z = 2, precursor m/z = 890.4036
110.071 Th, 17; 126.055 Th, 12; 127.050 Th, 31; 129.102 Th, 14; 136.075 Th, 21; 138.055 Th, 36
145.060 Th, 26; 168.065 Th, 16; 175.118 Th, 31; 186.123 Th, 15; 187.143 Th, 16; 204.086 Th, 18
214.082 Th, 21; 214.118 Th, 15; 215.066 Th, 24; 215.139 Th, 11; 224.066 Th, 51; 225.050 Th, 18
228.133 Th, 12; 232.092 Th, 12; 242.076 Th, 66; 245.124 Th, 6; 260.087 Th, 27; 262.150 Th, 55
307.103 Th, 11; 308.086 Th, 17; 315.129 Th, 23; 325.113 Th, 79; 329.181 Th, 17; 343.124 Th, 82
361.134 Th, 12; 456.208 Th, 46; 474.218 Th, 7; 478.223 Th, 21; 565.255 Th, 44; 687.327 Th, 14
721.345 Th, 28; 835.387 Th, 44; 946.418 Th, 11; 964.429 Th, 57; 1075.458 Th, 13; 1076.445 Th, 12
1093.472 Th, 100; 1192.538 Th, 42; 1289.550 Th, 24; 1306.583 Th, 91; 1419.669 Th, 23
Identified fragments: 175.118 y1, 262.150 y2, 478.223 y4, 565.255 y5, 721.345 y7, 835.387 y8, 964.429 y9, 1093.472 y10, 1192.538 y11, 1306.583 y12, 1419.669 y13, 260.087 b2, 361.134 b3, 474.218 b4, 687.327 b6, 245.124 y2-NH3, 946.418 y9-H2O, 1075.458 y10-H2O, 1076.445 y10-NH3, 1289.550 y12-NH3, 242.076 b2-H2O, 343.124 b3-H2O, 456.208 b4-H2O, 145.060 a1, 232.092 a2, 186.123 int(NV-CO), 187.143 int(TI-CO), 214.118 int(NV), 215.139 int(TI), 228.133 int(IN), 329.181 int(TIN)
Sequence: (+57.02)-DSTINVEENGVSSESR (confidence 0.70); else anything else (confidence 0.30)

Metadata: Material from Rattus norvegicus was analysed. Sample conditions: method: nanoLC-MS/MS, data-dependent acquisition, label-free. For digestion, trypsin was used.